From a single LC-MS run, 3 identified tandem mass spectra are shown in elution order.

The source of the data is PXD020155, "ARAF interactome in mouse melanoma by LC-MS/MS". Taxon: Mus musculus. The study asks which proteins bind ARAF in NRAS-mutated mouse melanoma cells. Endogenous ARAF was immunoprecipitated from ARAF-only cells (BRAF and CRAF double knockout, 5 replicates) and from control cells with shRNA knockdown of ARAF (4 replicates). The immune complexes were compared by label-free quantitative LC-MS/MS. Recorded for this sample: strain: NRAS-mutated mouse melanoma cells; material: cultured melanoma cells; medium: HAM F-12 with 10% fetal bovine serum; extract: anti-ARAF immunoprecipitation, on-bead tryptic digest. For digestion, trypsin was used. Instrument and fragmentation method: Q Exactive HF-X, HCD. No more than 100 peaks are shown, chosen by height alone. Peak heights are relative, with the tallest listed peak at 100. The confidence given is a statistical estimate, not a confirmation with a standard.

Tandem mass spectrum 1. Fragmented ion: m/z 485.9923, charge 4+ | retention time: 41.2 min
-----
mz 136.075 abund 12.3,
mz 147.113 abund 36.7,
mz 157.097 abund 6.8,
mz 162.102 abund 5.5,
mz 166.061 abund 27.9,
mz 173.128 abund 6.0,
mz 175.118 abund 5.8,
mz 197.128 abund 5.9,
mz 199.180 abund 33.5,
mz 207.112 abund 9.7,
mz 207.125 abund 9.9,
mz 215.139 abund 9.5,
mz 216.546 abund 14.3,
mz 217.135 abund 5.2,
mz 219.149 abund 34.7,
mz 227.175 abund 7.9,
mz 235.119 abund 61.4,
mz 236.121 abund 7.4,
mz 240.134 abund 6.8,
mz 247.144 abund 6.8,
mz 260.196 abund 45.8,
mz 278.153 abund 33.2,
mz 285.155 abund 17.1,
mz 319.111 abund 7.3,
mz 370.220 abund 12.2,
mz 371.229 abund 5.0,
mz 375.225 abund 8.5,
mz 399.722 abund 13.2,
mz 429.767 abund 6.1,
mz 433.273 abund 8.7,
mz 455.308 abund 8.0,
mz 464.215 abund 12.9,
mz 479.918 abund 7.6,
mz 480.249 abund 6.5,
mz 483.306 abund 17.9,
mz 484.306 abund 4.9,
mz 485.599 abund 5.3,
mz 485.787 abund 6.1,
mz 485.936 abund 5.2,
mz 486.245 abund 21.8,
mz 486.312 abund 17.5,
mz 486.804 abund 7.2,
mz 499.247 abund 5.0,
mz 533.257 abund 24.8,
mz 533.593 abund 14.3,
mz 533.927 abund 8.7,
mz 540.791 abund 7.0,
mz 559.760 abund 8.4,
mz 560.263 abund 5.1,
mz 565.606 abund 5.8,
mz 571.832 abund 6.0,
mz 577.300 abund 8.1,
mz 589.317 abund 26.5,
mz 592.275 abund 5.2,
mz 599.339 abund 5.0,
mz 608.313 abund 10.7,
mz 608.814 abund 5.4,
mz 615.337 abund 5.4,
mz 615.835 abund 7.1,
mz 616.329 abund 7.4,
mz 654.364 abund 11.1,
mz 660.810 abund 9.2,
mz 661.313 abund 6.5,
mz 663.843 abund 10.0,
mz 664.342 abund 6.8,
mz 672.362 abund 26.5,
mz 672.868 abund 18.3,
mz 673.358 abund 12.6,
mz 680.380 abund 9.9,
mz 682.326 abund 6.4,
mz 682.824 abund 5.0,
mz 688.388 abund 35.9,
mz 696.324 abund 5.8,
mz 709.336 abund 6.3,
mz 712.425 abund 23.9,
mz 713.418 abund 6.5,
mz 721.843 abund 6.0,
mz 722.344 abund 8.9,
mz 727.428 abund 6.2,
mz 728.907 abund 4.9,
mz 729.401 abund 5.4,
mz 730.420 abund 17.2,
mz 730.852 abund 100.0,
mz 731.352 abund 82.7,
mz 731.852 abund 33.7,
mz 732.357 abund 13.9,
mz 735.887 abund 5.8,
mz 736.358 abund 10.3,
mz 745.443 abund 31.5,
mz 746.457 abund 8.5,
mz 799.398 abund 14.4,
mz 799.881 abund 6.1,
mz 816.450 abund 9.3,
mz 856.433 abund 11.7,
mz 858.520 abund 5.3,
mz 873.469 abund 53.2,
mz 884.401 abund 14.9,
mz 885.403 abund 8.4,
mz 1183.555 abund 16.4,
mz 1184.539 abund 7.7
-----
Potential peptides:
  VFPHPNRMQAGEIGEMK | 99%
Chemical formula: C84H133N25O24S2
Calculated mass: 1939.9397 Da
Backbone bonds with an ion: 8 of 16
Peak labels: y1 (147.113) | a2 (219.149) | b2 (247.144) | y2 (278.153) | y4 (464.215) | y14+++ (533.257) | y14+++ isotope (533.593) | y14+++ 2nd isotope (533.927) | y15+++ (565.606) | y5 (577.300) | y12++ (682.326) | y12++ isotope (682.824) | y13-H2O++ (721.843) | y13-NH3++ (722.344) | y13++ (730.852) | y13++ isotope (731.352) | y13++ 2nd isotope (731.852) | y13++ 3rd isotope (732.357)
Probable second peptide in the scan: VGQVDVDIK (2+), giving b2 (157.097) | y2 (260.196) | b3 (285.155) | y3 (375.225) | b5 (499.247) | y5 (589.317) | y6 (688.388) | y7 (816.450) | y8 (873.469)

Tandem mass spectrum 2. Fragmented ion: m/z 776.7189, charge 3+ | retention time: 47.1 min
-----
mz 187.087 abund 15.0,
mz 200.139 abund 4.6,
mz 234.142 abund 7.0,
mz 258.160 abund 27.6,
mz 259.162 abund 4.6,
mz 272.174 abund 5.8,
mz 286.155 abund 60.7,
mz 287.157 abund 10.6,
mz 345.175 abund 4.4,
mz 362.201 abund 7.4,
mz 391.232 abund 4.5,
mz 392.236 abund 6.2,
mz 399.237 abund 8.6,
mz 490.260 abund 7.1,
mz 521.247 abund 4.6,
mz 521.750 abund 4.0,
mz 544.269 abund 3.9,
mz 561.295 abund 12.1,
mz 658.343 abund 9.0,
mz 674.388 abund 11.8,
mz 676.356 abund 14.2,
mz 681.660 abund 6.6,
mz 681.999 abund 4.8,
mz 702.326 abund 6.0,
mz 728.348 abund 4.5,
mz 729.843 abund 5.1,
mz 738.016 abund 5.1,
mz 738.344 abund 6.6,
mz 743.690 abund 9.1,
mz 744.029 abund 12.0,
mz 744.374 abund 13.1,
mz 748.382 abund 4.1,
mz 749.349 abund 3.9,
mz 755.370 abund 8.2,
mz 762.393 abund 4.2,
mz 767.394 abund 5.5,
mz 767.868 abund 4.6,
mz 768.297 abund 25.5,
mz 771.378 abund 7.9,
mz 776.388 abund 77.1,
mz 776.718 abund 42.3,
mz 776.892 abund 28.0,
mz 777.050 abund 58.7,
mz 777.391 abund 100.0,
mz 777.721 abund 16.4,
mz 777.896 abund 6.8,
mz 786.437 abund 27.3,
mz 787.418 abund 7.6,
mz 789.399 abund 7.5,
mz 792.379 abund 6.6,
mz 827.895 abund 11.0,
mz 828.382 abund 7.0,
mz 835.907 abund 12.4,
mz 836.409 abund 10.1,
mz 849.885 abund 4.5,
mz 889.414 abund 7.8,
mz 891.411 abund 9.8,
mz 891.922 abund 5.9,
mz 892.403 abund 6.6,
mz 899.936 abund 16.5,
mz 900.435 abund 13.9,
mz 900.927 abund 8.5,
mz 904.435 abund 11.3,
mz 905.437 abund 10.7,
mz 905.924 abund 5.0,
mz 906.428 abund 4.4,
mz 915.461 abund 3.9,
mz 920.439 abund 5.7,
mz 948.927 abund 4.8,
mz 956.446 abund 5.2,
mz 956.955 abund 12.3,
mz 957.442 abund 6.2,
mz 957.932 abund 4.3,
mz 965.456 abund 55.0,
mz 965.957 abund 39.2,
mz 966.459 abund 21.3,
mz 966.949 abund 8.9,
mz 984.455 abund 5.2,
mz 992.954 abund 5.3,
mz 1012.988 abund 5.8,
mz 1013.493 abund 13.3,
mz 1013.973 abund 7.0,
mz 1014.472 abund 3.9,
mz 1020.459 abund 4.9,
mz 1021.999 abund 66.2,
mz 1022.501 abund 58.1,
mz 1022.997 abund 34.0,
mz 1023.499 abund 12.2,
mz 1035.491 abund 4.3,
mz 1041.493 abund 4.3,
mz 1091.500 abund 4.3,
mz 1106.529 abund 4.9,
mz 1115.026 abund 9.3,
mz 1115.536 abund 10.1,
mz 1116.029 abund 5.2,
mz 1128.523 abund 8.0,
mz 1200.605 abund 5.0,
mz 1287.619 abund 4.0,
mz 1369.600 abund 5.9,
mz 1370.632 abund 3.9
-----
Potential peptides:
  VWIMQSERGISHDDIAQQSK | 99%
Chemical formula: C99H158N30O33S
Calculated mass: 2327.1328 Da
Backbone bonds with an ion: 17 of 19
Peak labels: y2 (234.142) | a2 (258.160) | a2 isotope (259.162) | b2 (286.155) | b2 isotope (287.157) | y3-NH3 (345.175) | y3 (362.201) | b3 (399.237) | y4 (490.260) | y9++ (521.247) | y9++ isotope (521.750) | b9++ (544.269) | y5 (561.295) | b5 (658.343) | y6 (674.388) | b6-NH3 (728.348) | y19+++ (743.690) | y19+++ isotope (744.029) | parent+++ (776.718) | parent+++ isotope (777.050) | y7 (789.399) | y14++ (792.379) | b14++ (827.895) | y15++ (835.907) | y15++ isotope (836.409) | y16-NH3++ (891.411) | y16++ (899.936) | y16++ isotope (900.435) | y8 (904.435) | y8 isotope (905.437) | y17-H2O++ (956.446) | y17-NH3++ (956.955) | y17++ (965.456) | y17++ isotope (965.957) | y17++ 2nd isotope (966.459) | y18-H2O++ (1012.988) | b8-NH3 (1013.493) | y18++ (1021.999) | y18++ isotope (1022.501) | y18++ 2nd isotope (1022.997) | y18++ 3rd isotope (1023.499) | y9 (1041.493) | b19++ (1091.500) | y19-NH3++ (1106.529) | y19++ (1115.026) | y19++ isotope (1115.536) | y19++ 2nd isotope (1116.029) | y10 (1128.523) | b10 (1200.605)

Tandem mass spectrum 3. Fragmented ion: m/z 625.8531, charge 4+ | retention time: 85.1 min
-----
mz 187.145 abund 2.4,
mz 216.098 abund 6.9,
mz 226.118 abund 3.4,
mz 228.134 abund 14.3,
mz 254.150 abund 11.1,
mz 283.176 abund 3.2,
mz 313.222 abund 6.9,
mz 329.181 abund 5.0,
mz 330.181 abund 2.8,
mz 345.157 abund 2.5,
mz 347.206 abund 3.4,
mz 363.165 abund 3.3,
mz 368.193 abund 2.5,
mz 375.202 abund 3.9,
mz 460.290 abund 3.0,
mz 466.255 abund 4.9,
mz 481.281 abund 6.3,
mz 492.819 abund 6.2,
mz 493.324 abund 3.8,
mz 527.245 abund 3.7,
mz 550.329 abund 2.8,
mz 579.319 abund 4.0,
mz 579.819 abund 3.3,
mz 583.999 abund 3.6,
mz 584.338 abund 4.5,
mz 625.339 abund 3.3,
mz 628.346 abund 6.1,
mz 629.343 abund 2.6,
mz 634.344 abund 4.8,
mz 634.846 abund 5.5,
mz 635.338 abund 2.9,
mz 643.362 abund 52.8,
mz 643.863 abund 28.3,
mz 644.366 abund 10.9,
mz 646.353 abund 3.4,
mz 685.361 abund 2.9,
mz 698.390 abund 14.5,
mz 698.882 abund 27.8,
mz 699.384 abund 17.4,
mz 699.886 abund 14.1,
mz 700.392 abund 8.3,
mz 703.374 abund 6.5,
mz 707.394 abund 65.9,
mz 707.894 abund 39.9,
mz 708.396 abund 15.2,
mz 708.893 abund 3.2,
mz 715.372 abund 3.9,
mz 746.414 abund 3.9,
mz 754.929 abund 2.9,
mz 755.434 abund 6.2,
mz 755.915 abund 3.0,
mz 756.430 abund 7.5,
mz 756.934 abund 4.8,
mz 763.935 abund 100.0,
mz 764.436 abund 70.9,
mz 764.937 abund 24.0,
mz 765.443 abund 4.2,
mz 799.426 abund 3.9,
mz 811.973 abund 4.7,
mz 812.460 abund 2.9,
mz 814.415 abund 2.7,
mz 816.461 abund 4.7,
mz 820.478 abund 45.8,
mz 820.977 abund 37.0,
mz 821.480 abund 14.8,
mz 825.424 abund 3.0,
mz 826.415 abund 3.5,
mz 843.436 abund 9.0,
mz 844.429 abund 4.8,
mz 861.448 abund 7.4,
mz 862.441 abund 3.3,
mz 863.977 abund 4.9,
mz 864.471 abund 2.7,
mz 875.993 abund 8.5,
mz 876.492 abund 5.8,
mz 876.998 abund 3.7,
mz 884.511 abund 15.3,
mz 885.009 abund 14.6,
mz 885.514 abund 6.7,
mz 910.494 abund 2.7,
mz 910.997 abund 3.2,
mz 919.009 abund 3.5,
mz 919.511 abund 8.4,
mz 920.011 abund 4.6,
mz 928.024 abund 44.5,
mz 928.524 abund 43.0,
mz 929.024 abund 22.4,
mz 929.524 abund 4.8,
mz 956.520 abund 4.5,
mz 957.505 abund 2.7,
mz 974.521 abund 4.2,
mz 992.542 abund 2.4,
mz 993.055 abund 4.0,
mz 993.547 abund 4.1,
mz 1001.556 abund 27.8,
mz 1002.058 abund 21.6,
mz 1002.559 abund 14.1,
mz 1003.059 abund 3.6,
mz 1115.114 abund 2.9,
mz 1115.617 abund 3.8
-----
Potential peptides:
  GTLGGLFSQILQGEDIVRERAIK | 99%
Chemical formula: C110H186N32O34
Calculated mass: 2499.3809 Da
Backbone bonds with an ion: 11 of 22
Peak labels: SQ internal (216.098) | LGG internal (228.134) | b3-H2O (254.150) | y3-H2O (313.222) | b4 (329.181) | FSQ-H2O internal (345.157) | FSQ internal (363.165) | b5-H2O (368.193) | GGLF internal (375.202) | b6-H2O (481.281) | y8++ (492.819) | y8++ isotope (493.324) | y9++ (550.329) | b7-H2O (628.346) | y11-NH3++ (634.846) | y11++ (643.362) | y11++ isotope (643.863) | y11++ 2nd isotope (644.366) | b7 (646.353) | y12-H2O++ (698.390) | y12-NH3++ (698.882) | y12-NH3++ isotope (699.384) | y12-NH3++ 2nd isotope (699.886) | y12-NH3++ 3rd isotope (700.392) | y12++ (707.394) | y12++ isotope (707.894) | y12++ 2nd isotope (708.396) | y12++ 3rd isotope (708.893) | b8-H2O (715.372) | y13-H2O++ (754.929) | y13++ (763.935) | y13++ isotope (764.436) | y13++ 2nd isotope (764.937) | y13++ 3rd isotope (765.443) | y14++ (820.478) | y14++ isotope (820.977) | y14++ 2nd isotope (821.480) | b9-H2O (843.436) | b9 (861.448) | y15-NH3++ (875.993) | y15-NH3++ isotope (876.492) | y15-NH3++ 2nd isotope (876.998) | y15++ (884.511) | y15++ isotope (885.009) | y15++ 2nd isotope (885.514) | y16-H2O++ (919.009) | y16-NH3++ (919.511) | y16-NH3++ isotope (920.011) | y16++ (928.024) | y16++ isotope (928.524) | y16++ 2nd isotope (929.024) | y16++ 3rd isotope (929.524) | b10-H2O (956.520) | b10-NH3 (957.505) | b10 (974.521) | y17-H2O++ (992.542) | y17++ (1001.556) | y17++ isotope (1002.058) | y17++ 2nd isotope (1002.559) | y17++ 3rd isotope (1003.059) | y20++ (1115.114) | y20++ isotope (1115.617)